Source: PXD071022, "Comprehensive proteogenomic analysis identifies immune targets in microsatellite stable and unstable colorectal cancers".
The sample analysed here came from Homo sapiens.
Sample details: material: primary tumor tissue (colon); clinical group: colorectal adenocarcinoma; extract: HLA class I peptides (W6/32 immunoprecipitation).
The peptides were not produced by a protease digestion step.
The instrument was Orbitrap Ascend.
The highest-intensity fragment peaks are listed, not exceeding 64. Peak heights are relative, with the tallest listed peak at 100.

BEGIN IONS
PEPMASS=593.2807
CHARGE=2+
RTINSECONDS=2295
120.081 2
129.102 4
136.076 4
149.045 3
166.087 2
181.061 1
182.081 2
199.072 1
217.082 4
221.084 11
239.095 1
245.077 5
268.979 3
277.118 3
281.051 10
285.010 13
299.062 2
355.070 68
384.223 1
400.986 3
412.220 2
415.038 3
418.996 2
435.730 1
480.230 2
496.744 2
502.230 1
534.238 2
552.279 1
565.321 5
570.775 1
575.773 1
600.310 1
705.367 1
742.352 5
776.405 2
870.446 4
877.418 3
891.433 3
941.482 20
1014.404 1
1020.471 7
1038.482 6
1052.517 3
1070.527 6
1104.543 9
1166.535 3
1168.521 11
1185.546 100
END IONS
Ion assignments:
* 120.081 = Imm-F
* 136.076 = Imm-Y
* 166.087 = y(1)
* 217.082 = a(2)
* 245.077 = b(2)
* 277.118 = y(2)-H2O
* 435.730 = y(6)(2+)
* 502.230 = b(8)-NH3(2+)
* 600.310 = b(5)
* 742.352 = y(5)
* 870.446 = y(6)
* 891.433 = b(7)
* 941.482 = y(7)
* 1020.471 = b(8)
* 1052.517 = y(8)-H2O
* 1070.527 = y(8)
* 1185.546 = prec
Likeliest peptide: DEAKRYQEF [99%]
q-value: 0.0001
Measured neutral mass: 1184.547 Da
Order taken from the database: Y6-Q7